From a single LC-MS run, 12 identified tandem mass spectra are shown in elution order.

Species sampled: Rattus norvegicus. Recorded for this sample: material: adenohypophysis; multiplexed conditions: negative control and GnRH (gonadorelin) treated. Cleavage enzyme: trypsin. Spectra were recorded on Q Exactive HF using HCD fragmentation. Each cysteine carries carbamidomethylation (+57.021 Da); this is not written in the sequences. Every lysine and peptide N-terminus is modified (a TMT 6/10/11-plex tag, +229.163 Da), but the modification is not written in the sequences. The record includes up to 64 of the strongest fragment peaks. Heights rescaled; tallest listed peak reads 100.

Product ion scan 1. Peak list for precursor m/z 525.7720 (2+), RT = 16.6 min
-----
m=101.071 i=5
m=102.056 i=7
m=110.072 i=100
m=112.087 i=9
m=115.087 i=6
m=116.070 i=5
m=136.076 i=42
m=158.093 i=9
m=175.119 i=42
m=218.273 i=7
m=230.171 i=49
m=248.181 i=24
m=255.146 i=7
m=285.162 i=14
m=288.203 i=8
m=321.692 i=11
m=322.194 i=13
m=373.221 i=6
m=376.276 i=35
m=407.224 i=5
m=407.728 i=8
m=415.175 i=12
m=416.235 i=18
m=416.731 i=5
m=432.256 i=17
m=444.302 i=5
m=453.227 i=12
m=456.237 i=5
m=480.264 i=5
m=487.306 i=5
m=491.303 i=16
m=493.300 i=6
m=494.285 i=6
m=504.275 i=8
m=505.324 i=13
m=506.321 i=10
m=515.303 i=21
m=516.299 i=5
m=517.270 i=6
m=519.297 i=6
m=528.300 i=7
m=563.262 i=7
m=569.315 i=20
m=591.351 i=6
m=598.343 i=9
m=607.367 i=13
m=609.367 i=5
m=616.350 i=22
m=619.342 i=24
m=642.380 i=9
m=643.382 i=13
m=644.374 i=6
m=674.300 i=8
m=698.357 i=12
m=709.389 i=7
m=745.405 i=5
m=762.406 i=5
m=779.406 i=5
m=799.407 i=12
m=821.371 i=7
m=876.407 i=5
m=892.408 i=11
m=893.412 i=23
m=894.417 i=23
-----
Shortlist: {"FGGQPCR": "good, 85%"}
Mods: only the fixed ones
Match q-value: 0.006
Stretches of unproven order: G2-Q4, P5-C6
Ions assigned: 101.07 is imm(Q) | 112.09 is imm(R-NH3) | 158.09 is y1-NH3 | 175.12 is y1 | 230.17 is intact tag | 415.18 is y3-NH3 | 619.34 is b4 | 674.30 is y6 | 876.41 is b6

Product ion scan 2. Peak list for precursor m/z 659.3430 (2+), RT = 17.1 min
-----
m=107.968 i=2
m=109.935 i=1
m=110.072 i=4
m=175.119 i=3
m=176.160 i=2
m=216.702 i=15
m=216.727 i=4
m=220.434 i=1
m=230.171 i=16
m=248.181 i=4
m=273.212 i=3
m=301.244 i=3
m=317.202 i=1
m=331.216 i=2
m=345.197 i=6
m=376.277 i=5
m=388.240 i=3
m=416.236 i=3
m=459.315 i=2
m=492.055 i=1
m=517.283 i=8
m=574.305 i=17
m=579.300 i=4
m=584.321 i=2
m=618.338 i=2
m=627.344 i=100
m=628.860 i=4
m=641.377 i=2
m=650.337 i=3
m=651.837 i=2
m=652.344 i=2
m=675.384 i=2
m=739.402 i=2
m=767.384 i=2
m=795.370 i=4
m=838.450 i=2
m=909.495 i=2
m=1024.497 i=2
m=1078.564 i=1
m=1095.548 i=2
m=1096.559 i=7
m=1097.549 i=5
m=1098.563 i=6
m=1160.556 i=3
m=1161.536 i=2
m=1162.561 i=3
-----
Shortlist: {"DAYSEM(ox)K": "good, 90%"}
Mods: oxidation on M6
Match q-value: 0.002
Stretches of unproven order: none
Ions assigned: 230.17 is intact tag | 317.20 is a1 | 345.20 is b1 | 376.28 is y1 | 388.24 is a2 | 416.24 is b2 | 459.32 is y2-CH4SO | 579.30 is b3 | 627.34 is prec-CH4SO^2 | 650.34 is prec-H2O^2 | 652.34 is y3 | 675.38 is y4-CH4SO | 795.37 is b5 | 838.45 is y5-CH4SO

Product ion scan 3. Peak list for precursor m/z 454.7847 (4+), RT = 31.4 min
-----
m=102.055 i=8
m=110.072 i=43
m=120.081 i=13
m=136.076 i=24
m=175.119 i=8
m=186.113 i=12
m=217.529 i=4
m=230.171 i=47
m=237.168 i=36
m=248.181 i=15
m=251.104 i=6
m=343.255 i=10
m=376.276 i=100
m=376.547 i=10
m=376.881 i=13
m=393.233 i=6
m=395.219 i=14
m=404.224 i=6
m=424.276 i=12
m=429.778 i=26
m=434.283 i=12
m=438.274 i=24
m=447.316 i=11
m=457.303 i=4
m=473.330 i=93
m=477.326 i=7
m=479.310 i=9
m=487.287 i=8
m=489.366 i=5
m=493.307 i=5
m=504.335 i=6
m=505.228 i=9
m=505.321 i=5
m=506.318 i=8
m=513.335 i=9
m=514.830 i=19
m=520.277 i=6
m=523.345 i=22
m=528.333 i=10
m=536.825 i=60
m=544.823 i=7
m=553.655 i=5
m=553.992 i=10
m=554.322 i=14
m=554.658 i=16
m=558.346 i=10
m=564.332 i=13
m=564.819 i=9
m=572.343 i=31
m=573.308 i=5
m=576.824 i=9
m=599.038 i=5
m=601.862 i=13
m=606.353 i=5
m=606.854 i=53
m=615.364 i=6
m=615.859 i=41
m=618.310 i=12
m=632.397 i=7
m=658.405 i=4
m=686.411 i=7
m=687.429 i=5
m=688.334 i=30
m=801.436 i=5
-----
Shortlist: {"VKGDVDASLPK": "firm, 99%"}
Mods: only the fixed ones
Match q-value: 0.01
Stretches of unproven order: V1-D4
Ions assigned: 230.17 is intact tag | 237.17 is y2^2 | 376.28 is y1 | 429.78 is b4^2 | 473.33 is y2 | 479.31 is b5^2 | 536.83 is b6^2 | 572.34 is b7^2 | 606.85 is b8-H2O^2 | 615.86 is b8^2

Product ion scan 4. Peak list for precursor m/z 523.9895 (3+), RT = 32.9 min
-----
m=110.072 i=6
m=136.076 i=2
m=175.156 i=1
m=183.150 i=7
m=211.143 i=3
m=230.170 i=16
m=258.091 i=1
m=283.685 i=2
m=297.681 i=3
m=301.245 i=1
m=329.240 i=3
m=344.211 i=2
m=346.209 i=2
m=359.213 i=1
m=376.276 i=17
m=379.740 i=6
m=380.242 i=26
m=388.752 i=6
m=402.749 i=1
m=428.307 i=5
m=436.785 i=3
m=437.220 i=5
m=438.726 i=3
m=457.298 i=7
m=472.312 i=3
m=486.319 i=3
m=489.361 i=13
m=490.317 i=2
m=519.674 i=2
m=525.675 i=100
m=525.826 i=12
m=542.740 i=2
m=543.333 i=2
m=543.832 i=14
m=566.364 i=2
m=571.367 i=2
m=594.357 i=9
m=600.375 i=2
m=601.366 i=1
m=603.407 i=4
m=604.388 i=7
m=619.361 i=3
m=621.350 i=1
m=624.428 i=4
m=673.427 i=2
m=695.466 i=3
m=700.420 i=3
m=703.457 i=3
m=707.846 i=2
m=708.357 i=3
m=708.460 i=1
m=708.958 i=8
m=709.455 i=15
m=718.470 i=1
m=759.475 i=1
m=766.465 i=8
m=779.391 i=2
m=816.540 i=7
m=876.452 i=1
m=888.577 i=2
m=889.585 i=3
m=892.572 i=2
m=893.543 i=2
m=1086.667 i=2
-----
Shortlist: {"NIHPIYNIK": "firm, 99%"}
Mods: only the fixed ones
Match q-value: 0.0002
Stretches of unproven order: none
Ions assigned: 110.07 is imm(H) | 136.08 is imm(Y) | 230.17 is intact tag | 297.68 is b3^2 | 344.21 is b1 | 346.21 is b4^2 | 376.28 is y1 | 402.75 is b5^2 | 457.30 is b2 | 489.36 is y2 | 566.36 is a3 | 594.36 is b3 | 603.41 is y3 | 766.47 is y4

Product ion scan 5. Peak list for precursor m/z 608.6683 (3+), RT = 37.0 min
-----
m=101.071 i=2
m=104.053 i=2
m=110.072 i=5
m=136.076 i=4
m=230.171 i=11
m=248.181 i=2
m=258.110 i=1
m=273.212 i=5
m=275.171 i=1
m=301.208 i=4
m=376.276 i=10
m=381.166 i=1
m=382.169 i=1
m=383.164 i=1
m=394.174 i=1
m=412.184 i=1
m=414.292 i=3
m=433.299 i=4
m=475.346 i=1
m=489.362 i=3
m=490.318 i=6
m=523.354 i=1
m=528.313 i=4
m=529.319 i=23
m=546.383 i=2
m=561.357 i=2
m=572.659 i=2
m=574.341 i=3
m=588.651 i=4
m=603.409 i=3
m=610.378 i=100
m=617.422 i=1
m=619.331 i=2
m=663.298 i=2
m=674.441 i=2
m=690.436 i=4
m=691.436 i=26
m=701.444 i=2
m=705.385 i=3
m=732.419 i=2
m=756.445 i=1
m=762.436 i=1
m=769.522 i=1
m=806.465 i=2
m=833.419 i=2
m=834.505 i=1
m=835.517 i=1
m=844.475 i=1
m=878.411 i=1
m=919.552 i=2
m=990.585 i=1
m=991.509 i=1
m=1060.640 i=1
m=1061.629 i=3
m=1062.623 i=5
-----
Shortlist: {"SSVAMQEQMLGGK": "good, 90%"}
Mods: only the fixed ones
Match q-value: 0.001
Stretches of unproven order: S1-A4, Q6-M9
Ions assigned: 101.07 is imm(Q) | 104.05 is imm(M) | 230.17 is intact tag | 376.28 is y1 | 433.30 is y2 | 490.32 is y3 | 574.34 is b4 | 603.41 is y4 | 705.39 is b5

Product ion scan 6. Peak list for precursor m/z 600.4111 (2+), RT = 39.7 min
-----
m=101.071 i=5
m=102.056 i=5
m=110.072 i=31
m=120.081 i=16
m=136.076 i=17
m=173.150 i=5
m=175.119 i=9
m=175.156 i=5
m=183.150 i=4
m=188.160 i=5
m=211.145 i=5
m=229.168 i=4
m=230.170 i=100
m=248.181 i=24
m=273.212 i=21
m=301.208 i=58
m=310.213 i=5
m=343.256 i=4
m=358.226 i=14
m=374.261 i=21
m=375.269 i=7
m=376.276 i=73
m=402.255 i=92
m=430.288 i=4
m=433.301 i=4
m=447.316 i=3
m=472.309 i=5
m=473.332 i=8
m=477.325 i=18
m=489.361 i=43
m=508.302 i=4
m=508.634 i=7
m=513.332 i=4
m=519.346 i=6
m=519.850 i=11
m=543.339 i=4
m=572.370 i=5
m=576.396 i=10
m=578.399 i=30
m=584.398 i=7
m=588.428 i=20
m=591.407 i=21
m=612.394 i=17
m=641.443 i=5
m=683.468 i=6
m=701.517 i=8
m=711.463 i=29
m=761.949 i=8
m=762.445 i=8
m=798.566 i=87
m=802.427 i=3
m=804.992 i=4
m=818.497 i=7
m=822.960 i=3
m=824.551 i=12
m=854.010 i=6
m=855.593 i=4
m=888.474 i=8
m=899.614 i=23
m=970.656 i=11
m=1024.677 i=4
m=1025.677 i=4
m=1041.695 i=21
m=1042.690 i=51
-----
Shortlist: {"ATPLVLK": "firm, 98%"}
Mods: only the fixed ones
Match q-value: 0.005
Stretches of unproven order: none
Ions assigned: 183.15 is internal PL-CO | 211.15 is internal PL | 230.17 is intact tag | 273.21 is a1 | 301.21 is b1 | 310.21 is internal PLV | 374.26 is a2 | 376.28 is y1 | 402.26 is b2 | 489.36 is y2 | 584.40 is a4 | 588.43 is y3 | 591.41 is prec-H2O^2 | 612.39 is b4 | 683.47 is a5 | 701.52 is y4 | 711.46 is b5 | 798.57 is y5 | 824.55 is b6 | 899.61 is y6

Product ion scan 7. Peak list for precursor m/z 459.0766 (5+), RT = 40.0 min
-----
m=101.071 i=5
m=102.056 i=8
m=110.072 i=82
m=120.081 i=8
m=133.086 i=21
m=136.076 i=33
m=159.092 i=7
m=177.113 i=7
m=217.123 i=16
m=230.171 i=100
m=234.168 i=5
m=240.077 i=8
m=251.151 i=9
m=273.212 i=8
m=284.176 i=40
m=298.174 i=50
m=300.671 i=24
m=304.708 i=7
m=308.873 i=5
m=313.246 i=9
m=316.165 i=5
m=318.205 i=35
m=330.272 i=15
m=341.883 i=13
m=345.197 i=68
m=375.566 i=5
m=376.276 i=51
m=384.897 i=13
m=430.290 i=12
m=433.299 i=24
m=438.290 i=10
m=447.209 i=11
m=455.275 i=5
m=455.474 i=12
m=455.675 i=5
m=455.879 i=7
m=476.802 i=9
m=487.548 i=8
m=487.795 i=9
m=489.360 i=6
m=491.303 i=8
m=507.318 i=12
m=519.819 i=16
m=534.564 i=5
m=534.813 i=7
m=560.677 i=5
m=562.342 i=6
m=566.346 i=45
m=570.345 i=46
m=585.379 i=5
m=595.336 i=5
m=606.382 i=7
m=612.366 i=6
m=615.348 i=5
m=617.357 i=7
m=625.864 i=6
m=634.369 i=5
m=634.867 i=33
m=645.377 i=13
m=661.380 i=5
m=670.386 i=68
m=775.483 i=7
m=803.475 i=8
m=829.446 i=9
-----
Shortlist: {"DLHKAETYLRVMK": "firm, 99%"}
Mods: only the fixed ones
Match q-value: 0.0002
Stretches of unproven order: L2-H3, L9-R10
Ions assigned: 102.06 is imm(E) | 110.07 is imm(H) | 136.08 is imm(Y) | 230.17 is intact tag | 251.15 is internal LH | 298.17 is b3^2 | 318.21 is b4^3 | 341.88 is b5^3 | 345.20 is b1 | 376.28 is y1 | 384.90 is b6^3 | 430.29 is a2 | 438.29 is y5^2 | 455.47 is prec-H2O^5 | 455.68 is prec-NH3^5 | 455.88 is prec-NH3^5 13C | 476.80 is b4^2 | 507.32 is y2 | 519.82 is y6^2 | 566.35 is y10^3 | 570.35 is y7^2 | 595.34 is b3 | 606.38 is y3 | 625.86 is y8-H2O^2 | 634.87 is y8^2 | 661.38 is y9-H2O^2 | 670.39 is y9^2

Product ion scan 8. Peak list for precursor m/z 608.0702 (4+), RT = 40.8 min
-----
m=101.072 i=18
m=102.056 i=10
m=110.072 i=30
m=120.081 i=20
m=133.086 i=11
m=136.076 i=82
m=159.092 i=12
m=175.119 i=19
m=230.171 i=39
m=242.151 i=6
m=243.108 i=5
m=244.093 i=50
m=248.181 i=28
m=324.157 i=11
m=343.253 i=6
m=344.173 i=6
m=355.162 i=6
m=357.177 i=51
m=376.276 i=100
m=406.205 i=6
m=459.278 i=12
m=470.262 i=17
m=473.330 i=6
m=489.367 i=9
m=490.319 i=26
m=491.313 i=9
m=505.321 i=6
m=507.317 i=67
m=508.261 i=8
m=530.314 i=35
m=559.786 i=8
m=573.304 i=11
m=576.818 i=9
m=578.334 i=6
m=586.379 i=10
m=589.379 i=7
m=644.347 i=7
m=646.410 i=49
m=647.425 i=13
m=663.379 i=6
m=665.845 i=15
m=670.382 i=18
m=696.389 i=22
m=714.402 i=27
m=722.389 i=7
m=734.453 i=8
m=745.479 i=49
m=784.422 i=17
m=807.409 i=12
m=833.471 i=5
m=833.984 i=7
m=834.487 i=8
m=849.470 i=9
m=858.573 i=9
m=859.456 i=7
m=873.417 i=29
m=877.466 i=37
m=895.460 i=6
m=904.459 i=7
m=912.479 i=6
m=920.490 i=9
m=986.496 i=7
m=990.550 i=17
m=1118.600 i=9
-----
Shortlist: {"EVDAGGDLISVSHLNDSDK": "firm, 98%"}
Mods: only the fixed ones
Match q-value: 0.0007
Stretches of unproven order: E1-D3, G5-D7, S10-H13, N15-D16, S17-D18
Ions assigned: 102.06 is imm(E) | 110.07 is imm(H) | 230.17 is intact tag | 376.28 is y1 | 573.30 is b3 | 578.33 is y3 | 644.35 is b4 | 665.85 is y10^2 | 722.39 is y11^2 | 807.41 is y5 | 873.42 is b7 | 920.49 is y6 | 986.50 is b8
Probable second peptide in the scan: TQAPSYLQQNGVQNYMK (4+), giving 459.28 is b2 | 507.32 is y2 | 530.31 is b3 | 670.38 is y3 | 714.40 is b5 | 784.42 is y4 | 877.47 is b6 | 912.48 is y5 | 990.55 is b7 | 1118.60 is b8

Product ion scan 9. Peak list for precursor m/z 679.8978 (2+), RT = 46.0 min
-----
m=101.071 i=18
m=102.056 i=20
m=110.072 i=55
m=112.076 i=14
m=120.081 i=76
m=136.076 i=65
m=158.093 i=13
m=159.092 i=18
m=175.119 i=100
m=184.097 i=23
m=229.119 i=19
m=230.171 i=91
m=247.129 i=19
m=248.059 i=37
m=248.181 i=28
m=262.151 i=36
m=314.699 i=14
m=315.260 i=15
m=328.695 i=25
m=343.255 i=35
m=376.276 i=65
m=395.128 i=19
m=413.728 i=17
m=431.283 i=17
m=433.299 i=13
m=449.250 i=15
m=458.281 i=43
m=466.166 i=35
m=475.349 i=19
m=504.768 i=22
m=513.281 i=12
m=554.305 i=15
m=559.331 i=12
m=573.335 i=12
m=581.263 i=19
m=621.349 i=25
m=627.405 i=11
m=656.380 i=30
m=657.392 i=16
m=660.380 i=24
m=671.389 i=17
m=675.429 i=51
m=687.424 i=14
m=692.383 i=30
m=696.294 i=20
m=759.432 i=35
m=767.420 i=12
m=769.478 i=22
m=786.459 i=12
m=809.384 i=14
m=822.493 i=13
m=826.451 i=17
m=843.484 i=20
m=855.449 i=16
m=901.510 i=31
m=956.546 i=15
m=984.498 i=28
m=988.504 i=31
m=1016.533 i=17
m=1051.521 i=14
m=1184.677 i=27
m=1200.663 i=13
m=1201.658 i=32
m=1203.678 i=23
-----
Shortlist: {"LDTVQGILDR": "firm, 99%"}
Mods: only the fixed ones
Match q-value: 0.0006
Stretches of unproven order: V4-Q5, I7-D9
Ions assigned: 101.07 is imm(Q) | 158.09 is y1-NH3 | 175.12 is y1 | 230.17 is intact tag | 315.26 is a1 | 343.26 is b1 | 458.28 is b2 | 559.33 is b3 | 573.34 is y5 | 671.39 is prec-NH3^2 | 786.46 is b5 | 826.45 is b6-NH3 | 843.48 is b6 | 901.51 is y8 | 1016.53 is y9 | 1184.68 is b9

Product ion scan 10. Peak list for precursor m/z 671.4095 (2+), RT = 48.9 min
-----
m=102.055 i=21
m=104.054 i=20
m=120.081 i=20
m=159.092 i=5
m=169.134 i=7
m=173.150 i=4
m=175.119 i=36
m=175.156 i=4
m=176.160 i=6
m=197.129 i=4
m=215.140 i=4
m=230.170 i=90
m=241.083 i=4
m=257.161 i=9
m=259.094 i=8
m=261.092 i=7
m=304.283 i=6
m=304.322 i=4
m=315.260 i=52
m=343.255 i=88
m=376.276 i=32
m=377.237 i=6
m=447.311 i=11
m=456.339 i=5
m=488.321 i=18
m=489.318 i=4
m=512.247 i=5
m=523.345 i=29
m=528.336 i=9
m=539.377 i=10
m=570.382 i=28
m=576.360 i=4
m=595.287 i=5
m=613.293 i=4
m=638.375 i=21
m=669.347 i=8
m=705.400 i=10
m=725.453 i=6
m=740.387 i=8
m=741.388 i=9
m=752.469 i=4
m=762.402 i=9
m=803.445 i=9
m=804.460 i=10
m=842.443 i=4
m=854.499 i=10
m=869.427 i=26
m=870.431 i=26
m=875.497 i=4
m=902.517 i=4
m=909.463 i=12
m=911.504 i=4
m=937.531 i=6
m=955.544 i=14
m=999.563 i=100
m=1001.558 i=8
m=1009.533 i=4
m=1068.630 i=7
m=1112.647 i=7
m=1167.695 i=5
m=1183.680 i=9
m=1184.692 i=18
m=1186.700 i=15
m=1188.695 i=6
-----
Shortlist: {"LPVWETIVR": "firm, 99%"}
Mods: only the fixed ones
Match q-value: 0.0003
Stretches of unproven order: none
Ions assigned: 102.06 is imm(E) | 159.09 is imm(W) | 175.12 is y1 | 230.17 is intact tag | 257.16 is y2-NH3 | 315.26 is a1 | 343.26 is b1 | 488.32 is y4 | 512.25 is internal PVWE | 539.38 is b3 | 725.45 is b4 | 803.45 is y6 | 854.50 is b5 | 902.52 is y7 | 937.53 is b6-H2O | 955.54 is b6 | 999.56 is y8 | 1068.63 is b7 | 1167.70 is b8
Probable second peptide in the scan: FYEAEMEELDFK (3+), giving 376.28 is y1 | 523.35 is y2 | 638.38 is y3 | 669.35 is b3 | 740.39 is b4 | 869.43 is b5

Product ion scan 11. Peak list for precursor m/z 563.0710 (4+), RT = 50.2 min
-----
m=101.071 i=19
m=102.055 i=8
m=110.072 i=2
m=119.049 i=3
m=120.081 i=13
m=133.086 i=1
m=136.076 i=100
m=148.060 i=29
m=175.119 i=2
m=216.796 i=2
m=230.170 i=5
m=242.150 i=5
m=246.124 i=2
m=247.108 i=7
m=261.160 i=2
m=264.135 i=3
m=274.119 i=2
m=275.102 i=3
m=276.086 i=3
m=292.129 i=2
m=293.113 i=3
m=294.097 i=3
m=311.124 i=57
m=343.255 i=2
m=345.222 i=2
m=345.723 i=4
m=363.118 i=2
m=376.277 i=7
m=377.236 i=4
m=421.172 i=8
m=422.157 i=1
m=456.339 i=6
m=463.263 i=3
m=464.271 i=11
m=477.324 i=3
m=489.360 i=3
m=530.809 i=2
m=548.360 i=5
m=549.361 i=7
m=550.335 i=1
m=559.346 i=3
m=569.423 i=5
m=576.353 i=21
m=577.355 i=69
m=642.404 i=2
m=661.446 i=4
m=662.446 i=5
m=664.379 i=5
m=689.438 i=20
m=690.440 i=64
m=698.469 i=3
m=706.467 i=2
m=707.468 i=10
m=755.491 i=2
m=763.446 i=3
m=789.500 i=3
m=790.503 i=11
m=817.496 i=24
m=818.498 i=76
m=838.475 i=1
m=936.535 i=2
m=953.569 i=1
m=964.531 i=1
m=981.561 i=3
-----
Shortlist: {"LLLESQEFDHFLATK": "good, 90%"}
Mods: only the fixed ones
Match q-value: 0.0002
Stretches of unproven order: S5-F8, D9-F11
Ions assigned: 101.07 is imm(Q) | 102.06 is imm(E) | 110.07 is imm(H) | 120.08 is imm(F) | 230.17 is intact tag | 343.26 is b1 | 376.28 is y1 | 456.34 is b2 | 477.32 is y2 | 530.81 is y7^2 | 548.36 is y3 | 569.42 is b3 | 661.45 is y4 | 698.47 is b4 | 790.50 is y5-H2O

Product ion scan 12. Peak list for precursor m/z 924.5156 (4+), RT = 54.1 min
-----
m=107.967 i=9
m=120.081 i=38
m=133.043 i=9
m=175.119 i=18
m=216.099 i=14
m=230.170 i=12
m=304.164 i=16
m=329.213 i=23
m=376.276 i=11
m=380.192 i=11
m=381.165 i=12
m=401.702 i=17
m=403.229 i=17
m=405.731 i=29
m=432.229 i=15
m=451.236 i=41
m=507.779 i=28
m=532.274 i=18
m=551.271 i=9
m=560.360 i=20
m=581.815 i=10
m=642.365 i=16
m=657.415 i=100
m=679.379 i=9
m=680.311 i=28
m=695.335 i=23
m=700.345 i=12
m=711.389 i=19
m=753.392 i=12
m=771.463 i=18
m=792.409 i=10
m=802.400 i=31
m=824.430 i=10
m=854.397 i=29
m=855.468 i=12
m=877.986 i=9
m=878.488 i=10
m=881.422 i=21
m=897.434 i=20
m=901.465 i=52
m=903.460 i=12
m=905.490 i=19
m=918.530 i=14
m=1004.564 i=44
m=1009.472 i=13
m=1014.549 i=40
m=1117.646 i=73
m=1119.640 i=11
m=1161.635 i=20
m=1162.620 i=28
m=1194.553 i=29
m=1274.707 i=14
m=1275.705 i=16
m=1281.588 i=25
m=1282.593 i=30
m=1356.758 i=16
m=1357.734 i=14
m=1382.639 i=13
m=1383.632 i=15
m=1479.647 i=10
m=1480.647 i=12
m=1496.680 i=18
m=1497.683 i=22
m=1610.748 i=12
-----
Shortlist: {"DVGFGSLVLPGGSVAGNLAPSTLPAGNVFNPPSK": "good, 90%"}
Mods: only the fixed ones
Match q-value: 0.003
Stretches of unproven order: D1-S6, P10-A19, P20-L23, P24-V28, P32-S33
Ions assigned: 120.08 is imm(F) | 230.17 is intact tag | 329.21 is y4^2 | 376.28 is y1 | 560.36 is y3 | 657.42 is y4 | 771.46 is y5 | 792.41 is b6 | 877.99 is y15^2 | 878.49 is y15^2 13C | 905.49 is b7 | 918.53 is y6 | 1004.56 is b8 | 1117.65 is b9 | 1356.76 is y11
Probable second peptide in the scan: SDPLCVLFLNTSGQQWYEVER (3+), giving 175.12 is y1 | 304.16 is y2 | 403.23 is y3 | 432.23 is b2 | 532.27 is y4 | 642.37 is b4 | 695.34 is y5 | 802.40 is b5 | 881.42 is y6 | 901.47 is b6 | 1009.47 is y7 | 1014.55 is b7 | 1194.55 is y9 | 1274.71 is b9 | 1281.59 is y10 | 1382.64 is y11 | 1496.68 is y12